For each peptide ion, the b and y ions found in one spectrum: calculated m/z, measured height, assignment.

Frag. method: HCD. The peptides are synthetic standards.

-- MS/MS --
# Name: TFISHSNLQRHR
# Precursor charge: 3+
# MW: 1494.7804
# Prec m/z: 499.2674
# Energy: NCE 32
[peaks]
175.12: 0.11 <y1+>; 249.12: 0.22 <b2+>;
312.18: 0.03 <y2+>; 362.21: 0.01 <b3+>;
412.24: 0.01 <y6++>; 449.24: 0.01 <b4+>;
455.75: 0.09 <y7++>; 468.28: 0.01 <y3+>;
524.28: 0.17 <y8++>; 567.80: 0.84 <y9++>;
586.30: 0.01 <b5+>; 592.81: 0.01 <b10++>;
596.34: 0.01 <y4+>; 624.34: 1.00 <y10++>;
661.34: 0.01 <b11++>; 697.87: 0.10 <y11++>;
709.42: 0.01 <y5+>; 910.50: 0.01 <y7+>

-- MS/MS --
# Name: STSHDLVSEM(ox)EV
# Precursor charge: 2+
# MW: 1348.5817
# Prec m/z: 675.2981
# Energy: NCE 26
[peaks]
118.09: 0.03 <y1+>; 189.09: 0.03 <b2+>;
247.13: 0.17 <y2+>; 394.16: 0.41 <y3+>;
413.18: 0.05 <b4+>; 478.72: 0.11 <b9++>;
523.21: 0.05 <y4+>; 528.20: 0.11 <b5+>;
552.24: 0.36 <b10++>; 610.24: 0.25 <y5+>;
616.76: 0.51 <b11++>; 641.29: 0.36 <b6+>;
709.31: 0.11 <y6+>; 740.36: 1.00 <b7+>;
822.39: 0.02 <y7+>; 827.39: 0.24 <b8+>;
956.43: 0.54 <b9+>; 1103.47: 0.55 <b10+>;
1232.51: 0.13 <b11+>

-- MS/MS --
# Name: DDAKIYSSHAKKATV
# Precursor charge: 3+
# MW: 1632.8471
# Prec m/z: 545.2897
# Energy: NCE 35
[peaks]
110.07: 0.34 <imm. H>; 118.09: 0.12 <y1+>;
219.13: 0.26 <y2+>; 231.06: 0.49 <b2+>;
290.17: 0.02 <y3+>; 302.10: 0.10 <b3+>;
309.20: 0.02 <y6++>; 377.73: 0.26 <y7++>;
418.27: 0.11 <y4+>; 421.25: 0.13 <y8++>;
430.19: 0.09 <b4+>; 464.76: 0.20 <y9++>;
509.24: 0.11 <b9++>; 543.28: 0.21 <b5+>;
546.30: 0.65 <y10++>; 546.36: 0.10 <y5+>;
602.84: 1.00 <y11++>; 608.80: 0.04 <b11++>;
617.40: 0.30 <y6+>; 666.89: 0.28 <y12++>;
672.85: 0.07 <b12++>; 702.40: 0.16 <y13++>;
706.34: 0.06 <b6+>; 708.37: 0.11 <b13++>;
754.46: 0.05 <y7+>; 758.89: 0.05 <b14++>;
793.37: 0.03 <b7+>; 841.49: 0.02 <y8+>;
880.40: 0.07 <b8+>; 928.52: 0.05 <y9+>;
1091.58: 0.03 <y10+>

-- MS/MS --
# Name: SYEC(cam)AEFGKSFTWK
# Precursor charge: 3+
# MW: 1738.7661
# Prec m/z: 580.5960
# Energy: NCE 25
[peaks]
147.11: 0.03 <y1+>; 251.10: 0.18 <b2+>;
333.19: 0.02 <y2+>; 380.15: 0.02 <b3+>;
398.72: 0.01 <y6++>; 427.23: 0.01 <y7++>;
434.24: 0.01 <y3+>; 500.77: 0.05 <y8++>;
540.18: 0.01 <b4+>; 565.29: 0.03 <y9++>;
581.31: 0.06 <y4+>; 600.81: 0.09 <y10++>;
611.21: 0.01 <b5+>; 668.34: 0.03 <y5+>;
680.82: 0.34 <y11++>; 740.26: 0.01 <b6+>;
745.34: 1.00 <y12++>; 796.44: 0.01 <y6+>;
826.87: 0.07 <y13++>; 853.46: 0.03 <y7+>;
1000.53: 0.03 <y8+>; 1129.57: 0.02 <y9+>;
1200.60: 0.02 <y10+>